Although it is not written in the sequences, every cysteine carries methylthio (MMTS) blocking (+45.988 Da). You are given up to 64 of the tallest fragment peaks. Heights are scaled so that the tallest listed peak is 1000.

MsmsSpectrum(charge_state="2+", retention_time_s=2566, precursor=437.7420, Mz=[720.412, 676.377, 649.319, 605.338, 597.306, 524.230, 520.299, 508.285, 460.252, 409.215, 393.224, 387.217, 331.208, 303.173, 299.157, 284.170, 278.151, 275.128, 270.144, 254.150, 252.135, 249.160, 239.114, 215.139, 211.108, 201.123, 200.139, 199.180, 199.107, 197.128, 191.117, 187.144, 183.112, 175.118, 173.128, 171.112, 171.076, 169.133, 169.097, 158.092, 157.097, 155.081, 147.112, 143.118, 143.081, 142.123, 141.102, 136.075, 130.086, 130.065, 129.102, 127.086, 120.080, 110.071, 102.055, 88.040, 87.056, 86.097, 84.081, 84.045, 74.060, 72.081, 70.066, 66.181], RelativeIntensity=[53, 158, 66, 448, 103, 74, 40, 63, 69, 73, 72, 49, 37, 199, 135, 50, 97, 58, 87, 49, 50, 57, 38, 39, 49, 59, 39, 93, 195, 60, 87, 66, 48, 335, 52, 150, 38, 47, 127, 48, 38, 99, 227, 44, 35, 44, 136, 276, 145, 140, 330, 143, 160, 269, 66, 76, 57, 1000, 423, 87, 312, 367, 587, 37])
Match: TPAPVAYR (confidence 0.99)
PTMs: none; Elemental formula: C40H63N11O11; Theoretical neutral mass: 873.4709 Da; Backbone bonds with an ion: 6 of 7; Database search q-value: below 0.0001; Protein match: SAGA complex/transcription factor TFIID complex subunit TAF12 (TAF12, Q03761); Taxon: Saccharomyces cerevisiae; Measured neutral mass: 873.469 Da; Residues whose order the peaks leave open: A6-Y7
Interpreted peaks: 70.066 is imm P, 72.081 is imm V, 74.060 is a1, 136.075 is imm Y, 158.092 is y1-NH3, 171.112 is a2, 175.118 is y1, 199.107 is b2, 252.135 is b3-H2O, 270.144 is b3, 303.173 is y5^2, 387.217 is y7^2, 409.215 is y3, 508.285 is y4, 605.338 is y5, 676.377 is y6

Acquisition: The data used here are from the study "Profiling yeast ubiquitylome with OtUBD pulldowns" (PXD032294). Organism: Saccharomyces cerevisiae. Sample conditions: material: whole cell lysate, affinity pulldown eluate; medium: YPD; time: mid-exponential phase. The peptides result from digestion with trypsin. MS instrument: Q Exactive.